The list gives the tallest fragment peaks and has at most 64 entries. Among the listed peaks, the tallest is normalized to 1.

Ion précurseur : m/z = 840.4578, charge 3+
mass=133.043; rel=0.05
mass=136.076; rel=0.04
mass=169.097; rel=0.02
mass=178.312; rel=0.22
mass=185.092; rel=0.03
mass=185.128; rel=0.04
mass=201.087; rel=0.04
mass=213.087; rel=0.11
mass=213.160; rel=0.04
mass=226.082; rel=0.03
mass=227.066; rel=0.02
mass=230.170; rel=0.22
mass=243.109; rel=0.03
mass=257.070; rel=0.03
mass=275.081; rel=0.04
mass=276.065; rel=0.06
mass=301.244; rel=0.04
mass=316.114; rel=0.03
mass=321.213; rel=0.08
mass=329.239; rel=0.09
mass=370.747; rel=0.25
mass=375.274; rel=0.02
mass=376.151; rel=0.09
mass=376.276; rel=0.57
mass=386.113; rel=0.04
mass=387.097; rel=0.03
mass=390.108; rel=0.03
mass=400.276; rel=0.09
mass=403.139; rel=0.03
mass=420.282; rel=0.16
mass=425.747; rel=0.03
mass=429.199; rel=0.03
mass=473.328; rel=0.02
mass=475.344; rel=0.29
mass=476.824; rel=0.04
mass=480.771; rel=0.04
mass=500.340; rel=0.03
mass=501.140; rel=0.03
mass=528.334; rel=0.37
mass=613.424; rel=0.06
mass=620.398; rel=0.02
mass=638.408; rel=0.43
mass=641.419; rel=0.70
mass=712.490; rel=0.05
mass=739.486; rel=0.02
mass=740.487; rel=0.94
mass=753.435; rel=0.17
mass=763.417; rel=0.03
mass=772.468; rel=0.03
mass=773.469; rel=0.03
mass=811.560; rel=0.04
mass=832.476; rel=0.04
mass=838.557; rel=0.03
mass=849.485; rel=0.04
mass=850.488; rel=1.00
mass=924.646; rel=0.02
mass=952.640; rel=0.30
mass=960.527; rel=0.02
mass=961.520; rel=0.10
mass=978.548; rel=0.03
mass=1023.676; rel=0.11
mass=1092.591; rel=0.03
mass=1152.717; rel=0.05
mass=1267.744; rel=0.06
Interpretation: (tmt)-VAQLVVLAEDC(cam)NQPDYVK(tmt) (0.99)
PTMs: a TMT 6/10/11-plex tag on the N-terminus, carbamidomethylation on C11 and a TMT 6/10/11-plex tag on K18; Chemical formula: C106[13C]8H185N25[15N]2O34S; Calculated mass: 2518.3507 Da; Precursor mass error: +0.3 ppm; Matched intensity: 84%; Backbone bonds with an ion: 16 of 17; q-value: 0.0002; Observed mass: 2518.352 Da
Fragment ions:
133.043	imm(C(cam))
136.076	imm(Y)
185.092	internal PD-CO
185.128	internal LA
201.087	internal AE
213.087	internal PD
213.160	internal LV
230.170	whole tag
243.109	internal NQ
275.081	internal C(cam)N
276.065	internal DC(cam)
301.244	a(1)
316.114	internal AED
329.239	b(1)
376.151	internal PDY
376.276	y(1)
390.108	internal DC(cam)N
400.276	b(2)
403.139	internal C(cam)NQ
425.747	y(5)²⁺
429.199	internal LAED
475.344	y(2)
480.771	y(6)-H2O²⁺
500.340	a(3)
528.334	b(3)
613.424	a(4)
620.398	y(3)-H2O
638.408	y(3)
641.419	b(4)
712.490	a(5)
740.487	b(5)
753.435	y(4)
832.476	y(5)-H2O
850.488	y(5)
924.646	a(7)
952.640	b(7)
960.527	y(6)-H2O
961.520	y(6)-NH3
978.548	y(6)
1023.676	b(8)
1092.591	y(7)
1152.717	b(9)
1267.744	b(10)

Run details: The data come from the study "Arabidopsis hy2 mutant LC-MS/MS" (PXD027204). This sample is of Arabidopsis thaliana origin. The sample: strain: Col-4; material: seedlings; genotype: wild type; medium: half-strength Murashige and Skoog, 1% sucrose, agar; fraction: 5. The protease here was trypsin. The instrument was Orbitrap Fusion Lumos, and the fragmentation method was HCD.